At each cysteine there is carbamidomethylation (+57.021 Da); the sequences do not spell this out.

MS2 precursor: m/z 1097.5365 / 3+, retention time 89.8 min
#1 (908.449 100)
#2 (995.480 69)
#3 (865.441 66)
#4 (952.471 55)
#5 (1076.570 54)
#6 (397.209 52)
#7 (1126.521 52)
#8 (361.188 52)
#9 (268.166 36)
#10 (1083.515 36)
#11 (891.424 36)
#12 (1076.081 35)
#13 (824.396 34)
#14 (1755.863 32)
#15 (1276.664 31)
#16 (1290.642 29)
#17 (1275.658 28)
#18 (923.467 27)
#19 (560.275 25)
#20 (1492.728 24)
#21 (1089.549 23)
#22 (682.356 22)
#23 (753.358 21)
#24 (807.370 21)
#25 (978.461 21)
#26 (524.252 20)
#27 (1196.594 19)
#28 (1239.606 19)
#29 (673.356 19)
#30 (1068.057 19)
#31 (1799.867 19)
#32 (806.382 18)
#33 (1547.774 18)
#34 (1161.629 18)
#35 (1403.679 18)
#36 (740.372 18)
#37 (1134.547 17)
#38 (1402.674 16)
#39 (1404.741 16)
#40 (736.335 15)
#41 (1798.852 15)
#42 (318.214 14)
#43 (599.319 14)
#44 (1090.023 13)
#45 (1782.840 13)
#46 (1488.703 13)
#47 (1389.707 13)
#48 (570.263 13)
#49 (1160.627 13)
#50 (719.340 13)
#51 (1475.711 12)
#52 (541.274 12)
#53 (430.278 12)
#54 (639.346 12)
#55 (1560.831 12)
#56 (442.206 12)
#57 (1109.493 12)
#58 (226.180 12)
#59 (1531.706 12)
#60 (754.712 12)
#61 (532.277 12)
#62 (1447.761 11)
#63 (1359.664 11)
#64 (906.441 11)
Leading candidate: NVFYTGAAVNQQAQPAVEYLMSPEGGSYK(+43.01)K
Probability: 40%
Competing matches: none in contention
Ions assigned: 268.166 (internal PAV) | 318.214 (y2) | 361.188 (b3) | 397.209 (internal PAVE) | 442.206 (internal NQQA) | 524.252 (b4) | 560.275 (internal PAVEY) | 673.356 (internal PAVEYL) | 682.356 (y6) | 736.335 (b7-NH3) | 753.358 (b7) | 806.382 (b8-H2O) | 807.370 (b8-NH3) | 824.396 (b8) | 891.424 (y8-NH3) | 906.441 (b9-NH3) | 908.449 (y8) | 923.467 (b9) | 978.461 (y9-NH3) | 995.480 (y9) | 1109.493 (y10-NH3) | 1126.521 (y10) | 1239.606 (y11) | 1402.674 (y12) | 1403.679 (y12 13C) | 1492.728 (b14) | 1531.706 (y13)

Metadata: Sample: Candidatus Nitrospira inopinata. The digest was prepared with trypsin. Spectra from Q Exactive HF, fragmentation method HCD.